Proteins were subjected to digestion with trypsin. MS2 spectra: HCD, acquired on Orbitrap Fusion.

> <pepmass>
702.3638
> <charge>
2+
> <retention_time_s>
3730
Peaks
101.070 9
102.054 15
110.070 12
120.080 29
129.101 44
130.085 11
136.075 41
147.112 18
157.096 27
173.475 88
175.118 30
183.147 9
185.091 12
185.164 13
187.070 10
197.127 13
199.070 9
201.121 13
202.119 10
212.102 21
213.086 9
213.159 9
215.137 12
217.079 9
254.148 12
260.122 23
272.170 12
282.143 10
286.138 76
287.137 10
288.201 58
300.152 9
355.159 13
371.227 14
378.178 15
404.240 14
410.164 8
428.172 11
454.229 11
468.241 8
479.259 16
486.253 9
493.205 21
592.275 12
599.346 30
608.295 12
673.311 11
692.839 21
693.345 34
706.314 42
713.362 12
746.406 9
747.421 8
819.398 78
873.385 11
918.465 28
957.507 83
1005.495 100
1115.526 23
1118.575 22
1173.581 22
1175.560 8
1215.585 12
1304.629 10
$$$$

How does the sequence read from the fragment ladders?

For precursor m/z 702.3638 and charge 2+: neutral mass 1402.713 Da.

y-ion series, C-terminus onward, starting at 19.018 (water plus a proton):
y1 147.112: +128.094 = K
y3 378.178: +231.066 = a gap consistent with A + C(+57.02)
y4 493.205: +115.027 = D
y5 592.275: +99.070 = V
y6 706.314: +114.039 = N
y7 819.398: +113.084 = L/I
y8 918.465: +99.067 = V
y9 1005.495: +87.030 = S
y10 1118.575: +113.080 = L/I
y12 1304.629: +186.054 = a gap consistent with A + D, or E + G
Gap from the last y ion to MH+: 99.09 = V

From the N-terminus, the b series, with one proton (1.007) as its origin:
b? 157.096: +156.089 = a gap consistent with R, or G + V
b? 286.138: +129.042 = E
b? 486.253: +200.115 = a gap consistent with L/I + S, or T + V

b 157.096 plus y 1304.629 differs from the neutral mass plus two protons by 57.00 = G

The steps fix VGELSVLNVD(231.066 Da)K, where a mass stands for residues that they leave open. L is written for L/I.

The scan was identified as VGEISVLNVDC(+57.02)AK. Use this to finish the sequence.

231.066: C(+57.02)A, 231.068 by calculation
The whole peptide comes to 1402.713 Da, against 1402.713 measured.

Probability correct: 99%
Peak labels:
  102.054 immonium E
  129.101 a2
  130.085 y1-NH3
  147.112 y1
  157.096 b2
  185.164 internal-VL-CO
  187.070 internal-GE
  201.121 y2-NH3
  213.159 internal-VL
  282.143 internal-GEI-H2O
  286.138 b3
  300.152 internal-GEI
  378.178 y3
  468.241 b5-H2O
  486.253 b5
  493.205 y4
  592.275 y5
  693.345 precursor-H2O^2+
  706.314 y6
  819.398 y7
  918.465 y8
  1005.495 y9
  1118.575 y10
  1304.629 y12